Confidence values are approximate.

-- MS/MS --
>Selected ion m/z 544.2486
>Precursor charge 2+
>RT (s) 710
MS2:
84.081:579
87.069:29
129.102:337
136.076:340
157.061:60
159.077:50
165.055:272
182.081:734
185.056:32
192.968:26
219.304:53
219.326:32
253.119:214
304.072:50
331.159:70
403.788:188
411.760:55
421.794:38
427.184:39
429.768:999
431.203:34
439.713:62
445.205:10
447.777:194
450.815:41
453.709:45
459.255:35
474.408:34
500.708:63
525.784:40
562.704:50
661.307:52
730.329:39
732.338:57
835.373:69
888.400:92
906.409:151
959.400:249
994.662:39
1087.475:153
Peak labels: 182.081 = y(1) +Y, 253.119 = y(2) +A, 427.184 = y(4) +SS, 959.400 = y(9), 331.159 = b(3) +KSD, 459.255 = b(4) +K, 661.307 = b(6) +DS, 835.373 = b(8) +SS, 906.409 = b(9) +A, 453.709 = b(9)++, 730.329 = b(7)-H2O, 888.400 = b(9)-H2O, 445.205 = b(9)-NH3++, 84.081 = K-NH3 immonium, 136.076 = Y immonium
Interpretation: KSDKDSSSAY - 0.99
Precursor error: -0.3 ppm; Matched intensity: 48%; Backbone bonds with an ion: 6 of 9; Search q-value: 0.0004; Order taken from the database: S2-D3, D5-S6

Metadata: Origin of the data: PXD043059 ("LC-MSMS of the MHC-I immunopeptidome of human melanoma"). Organism of origin: Homo sapiens. Conditions of this sample: extract: MHC class I immunoprecipitated peptides. These peptides were analyzed without prior protease digestion. The data come from orbitrap.